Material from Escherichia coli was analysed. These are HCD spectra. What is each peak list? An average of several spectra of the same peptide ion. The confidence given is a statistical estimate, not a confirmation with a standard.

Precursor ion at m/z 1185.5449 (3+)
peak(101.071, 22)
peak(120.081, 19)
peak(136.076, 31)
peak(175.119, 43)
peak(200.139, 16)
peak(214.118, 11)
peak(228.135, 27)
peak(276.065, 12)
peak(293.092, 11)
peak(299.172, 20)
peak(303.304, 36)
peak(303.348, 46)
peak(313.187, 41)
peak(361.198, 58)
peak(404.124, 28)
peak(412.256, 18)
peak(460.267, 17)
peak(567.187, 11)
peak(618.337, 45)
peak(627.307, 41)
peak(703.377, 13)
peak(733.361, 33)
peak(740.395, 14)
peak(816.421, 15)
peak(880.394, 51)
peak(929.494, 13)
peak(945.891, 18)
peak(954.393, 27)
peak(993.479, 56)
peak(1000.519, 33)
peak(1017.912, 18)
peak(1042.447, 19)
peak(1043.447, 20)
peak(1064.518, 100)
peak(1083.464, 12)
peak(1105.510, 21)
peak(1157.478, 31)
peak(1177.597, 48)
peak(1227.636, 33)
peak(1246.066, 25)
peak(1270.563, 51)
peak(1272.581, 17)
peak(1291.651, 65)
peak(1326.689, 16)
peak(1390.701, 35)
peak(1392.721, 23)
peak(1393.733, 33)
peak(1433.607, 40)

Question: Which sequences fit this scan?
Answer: DTFDPTHDLDLYC(+57.02)DQASGLVNIAIM(+15.99)DGTVWR - near certain, 99%

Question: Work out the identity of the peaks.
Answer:
  101.071 Q immonium
  120.081 F immonium
  136.076 Y immonium
  175.119 y1
  200.139 NI-CO internal
  214.118 VN internal
  228.135 NI internal
  276.065 C(+57.02)D internal
  299.172 NIA internal
  361.198 y2
  404.124 C(+57.02)DQ internal
  412.256 NIAI internal
  460.267 y3
  567.187 YC(+57.02)DQ internal
  618.337 y5
  733.361 y6
  880.394 y7
  929.494 y8-CH4SO
  945.891 b16-NH3^2+
  954.393 b16^2+
  993.479 y8
  1000.519 y9-CH4SO
  1017.912 b18-NH3^2+
  1042.447 b9
  1043.447 b9 isotope
  1064.518 y9
  1157.478 b10
  1177.597 y10
  1227.636 y11-CH4SO
  1246.066 b22^2+
  1270.563 b11
  1272.581 b23-H2O^2+
  1291.651 y11
  1390.701 y12
  1433.607 b12

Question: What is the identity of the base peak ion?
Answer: m/z 1064.518 represents y9, namely the last 9 residues (AIMDGTVWR), charge 1+.

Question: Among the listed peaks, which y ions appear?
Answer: y1, y2, y3, y5, y6, y7, y8, y9, y10, y11 and y12.

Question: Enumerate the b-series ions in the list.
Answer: b9, b10, b11, b12, b16 and b22.